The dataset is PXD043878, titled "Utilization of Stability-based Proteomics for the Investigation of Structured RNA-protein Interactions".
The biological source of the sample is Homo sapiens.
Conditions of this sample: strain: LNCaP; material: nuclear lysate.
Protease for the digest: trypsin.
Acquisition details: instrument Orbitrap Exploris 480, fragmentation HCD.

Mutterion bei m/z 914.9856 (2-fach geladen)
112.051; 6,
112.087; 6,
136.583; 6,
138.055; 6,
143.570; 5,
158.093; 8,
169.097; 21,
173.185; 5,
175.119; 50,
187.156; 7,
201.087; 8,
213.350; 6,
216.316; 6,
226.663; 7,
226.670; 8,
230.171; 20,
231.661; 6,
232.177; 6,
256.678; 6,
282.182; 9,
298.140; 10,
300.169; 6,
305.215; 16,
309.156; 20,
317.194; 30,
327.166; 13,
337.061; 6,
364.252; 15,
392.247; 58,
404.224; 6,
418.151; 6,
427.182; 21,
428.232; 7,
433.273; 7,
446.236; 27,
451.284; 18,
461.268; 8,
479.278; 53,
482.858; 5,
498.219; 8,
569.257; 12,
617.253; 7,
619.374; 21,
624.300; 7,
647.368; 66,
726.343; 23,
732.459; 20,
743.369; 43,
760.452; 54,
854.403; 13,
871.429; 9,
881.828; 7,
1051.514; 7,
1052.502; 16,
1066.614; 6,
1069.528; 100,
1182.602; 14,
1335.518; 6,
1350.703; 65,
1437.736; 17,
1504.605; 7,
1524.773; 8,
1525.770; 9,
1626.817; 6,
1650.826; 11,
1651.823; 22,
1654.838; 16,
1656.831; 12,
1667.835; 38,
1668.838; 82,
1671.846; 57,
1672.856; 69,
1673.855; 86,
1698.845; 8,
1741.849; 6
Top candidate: (+304.21)-SSPALPTQPAEEAAR (high)
Mods: a TMTpro tag on the N-terminus
Calculated monoisotopic mass: 1827.9651 Da
Explained intensity: 60%
Bonds covered: 9 of 14
Source protein: Cyclic AMP-responsive element-binding protein 1 (CREB1, P16220)
Residues the ladder does not order: P3-A4, P6-T7, P9-E11
Peaks accounted for: R-NH3 immonium (112.09), y1-NH3 (158.09), int(PA) (169.10), y1 (175.12), int(AE) (201.09), int(PAL) (282.18), int(PAE) (298.14), y3-NH3 (300.17), tag ion (305.22), int(PTQ-H2O) (309.16), y3 (317.19), int(PTQ) (327.17), a1 (364.25), b1 (392.25), int(PAEE) (427.18), y4 (446.24), a2 (451.28), b2-H2O (461.27), b2 (479.28), int(PAEEA) (498.22), int(PAEEAA) (569.26), a4 (619.37), int(PTQPAE) (624.30), b4 (647.37), y7-NH3 (726.34), a5 (732.46), y7 (743.37), b5 (760.45), y8-NH3 (854.40), y8 (871.43), y10-H2O (1051.51), y10-NH3 (1052.50), y10 (1069.53), y11 (1182.60), y13 (1350.70), y14 (1437.74)